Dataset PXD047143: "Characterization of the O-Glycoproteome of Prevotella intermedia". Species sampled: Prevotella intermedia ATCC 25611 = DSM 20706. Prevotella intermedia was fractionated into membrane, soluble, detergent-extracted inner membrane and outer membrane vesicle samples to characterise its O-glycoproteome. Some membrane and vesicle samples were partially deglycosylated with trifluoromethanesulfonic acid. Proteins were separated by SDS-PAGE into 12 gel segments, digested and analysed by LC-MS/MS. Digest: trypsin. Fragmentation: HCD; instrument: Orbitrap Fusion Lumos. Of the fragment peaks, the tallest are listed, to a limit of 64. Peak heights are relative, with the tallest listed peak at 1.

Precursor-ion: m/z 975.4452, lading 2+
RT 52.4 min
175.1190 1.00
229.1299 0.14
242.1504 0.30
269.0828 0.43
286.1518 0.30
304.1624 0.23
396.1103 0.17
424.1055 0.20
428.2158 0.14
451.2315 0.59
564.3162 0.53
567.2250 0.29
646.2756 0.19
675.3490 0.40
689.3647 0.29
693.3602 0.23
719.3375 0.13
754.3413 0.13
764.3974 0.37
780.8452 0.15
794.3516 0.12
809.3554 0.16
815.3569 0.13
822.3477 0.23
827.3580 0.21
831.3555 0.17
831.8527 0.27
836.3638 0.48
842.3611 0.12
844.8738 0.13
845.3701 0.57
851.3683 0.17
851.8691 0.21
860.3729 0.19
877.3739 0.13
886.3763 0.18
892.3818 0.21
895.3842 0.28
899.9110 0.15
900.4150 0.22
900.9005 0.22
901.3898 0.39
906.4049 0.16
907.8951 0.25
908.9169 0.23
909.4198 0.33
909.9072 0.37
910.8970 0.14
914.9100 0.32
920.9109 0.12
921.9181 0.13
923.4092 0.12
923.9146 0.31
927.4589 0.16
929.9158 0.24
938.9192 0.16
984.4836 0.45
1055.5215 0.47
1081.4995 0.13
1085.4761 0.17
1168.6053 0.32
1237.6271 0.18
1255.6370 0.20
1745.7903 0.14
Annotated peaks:
- y1, 175.1190
- y2, 304.1624
- y3, 451.2315
- y4, 564.3162
- y5, 693.3602
- y6, 764.3974
- y7, 927.4589
- y8, 984.4836
- y9, 1055.5215
- y10, 1168.6053
- y11, 1255.6370
- b2, 242.1504
- b3, 424.1055
- b8, 895.3842
- y2-H2O, 286.1518
- y5-H2O, 675.3490
- y11-H2O, 1237.6271
- y16-H2O 2+, 909.9072
- b8-H2O, 877.3739
- a3, 396.1103
Interpretation: IQEGITSLAGYAEIFER plus an iron(III) ion in place of three protons (+52.911 Da), site not determined (90%)